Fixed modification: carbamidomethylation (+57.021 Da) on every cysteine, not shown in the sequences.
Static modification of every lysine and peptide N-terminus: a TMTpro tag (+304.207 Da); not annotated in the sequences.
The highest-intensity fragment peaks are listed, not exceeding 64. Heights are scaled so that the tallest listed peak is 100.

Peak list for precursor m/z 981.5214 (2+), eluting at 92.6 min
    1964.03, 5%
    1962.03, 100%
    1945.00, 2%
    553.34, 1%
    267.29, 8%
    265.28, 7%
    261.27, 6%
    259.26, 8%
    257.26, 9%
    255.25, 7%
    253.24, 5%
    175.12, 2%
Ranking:
1. TLNETDCATVPPAIR [possible]
Peak annotations: 175.12 (y1); 553.34 (y5); 1962.03 (prec)

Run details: The material is from Cricetulus griseus. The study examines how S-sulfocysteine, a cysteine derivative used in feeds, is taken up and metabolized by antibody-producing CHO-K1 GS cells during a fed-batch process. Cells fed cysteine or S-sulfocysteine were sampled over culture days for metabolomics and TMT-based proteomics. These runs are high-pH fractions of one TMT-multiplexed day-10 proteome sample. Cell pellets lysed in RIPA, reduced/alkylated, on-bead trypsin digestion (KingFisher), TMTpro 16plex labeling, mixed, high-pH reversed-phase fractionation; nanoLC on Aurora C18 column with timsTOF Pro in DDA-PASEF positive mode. The digestion used trypsin. MS/MS acquired on timsTOF Pro.